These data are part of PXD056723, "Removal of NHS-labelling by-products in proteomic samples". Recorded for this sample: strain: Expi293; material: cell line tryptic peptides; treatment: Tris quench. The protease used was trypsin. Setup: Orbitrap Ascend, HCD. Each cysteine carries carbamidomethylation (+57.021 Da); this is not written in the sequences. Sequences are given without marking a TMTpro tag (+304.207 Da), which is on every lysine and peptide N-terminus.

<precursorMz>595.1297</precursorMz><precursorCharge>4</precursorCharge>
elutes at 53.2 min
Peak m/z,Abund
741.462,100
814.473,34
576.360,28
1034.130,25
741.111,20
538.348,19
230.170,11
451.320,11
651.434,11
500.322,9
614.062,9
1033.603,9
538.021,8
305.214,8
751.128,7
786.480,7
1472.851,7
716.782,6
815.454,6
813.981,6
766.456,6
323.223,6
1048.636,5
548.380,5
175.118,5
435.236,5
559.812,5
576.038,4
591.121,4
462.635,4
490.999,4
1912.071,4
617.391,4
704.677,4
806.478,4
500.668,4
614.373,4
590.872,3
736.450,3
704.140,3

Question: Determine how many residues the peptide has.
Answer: Length: 10 residues.

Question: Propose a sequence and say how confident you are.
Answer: KKESILDLSK
Conf.: very high

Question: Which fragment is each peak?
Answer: 451.320 -> y1, 538.348 -> y2, 651.434 -> y3, 766.456 -> y4, 462.635 -> b4^3, 500.322 -> b5^3, 538.021 -> b6^3, 576.360 -> b7^3, 614.062 -> b8^3, 741.462 -> b5-17^2, 590.872 -> parent-17^4, 305.214 -> cleaved tag, 591.121 -> parent-17^4+i

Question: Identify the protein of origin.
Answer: U6 snRNA-associated Sm-like protein LSm7 (LSM7, Q9UK45, Homo sapiens), residues 8 to 17.

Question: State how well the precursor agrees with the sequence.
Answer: With a calculated m/z of 595.1347, the error comes to -8.5 ppm.

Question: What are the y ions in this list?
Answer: y1, y2, y3 and y4.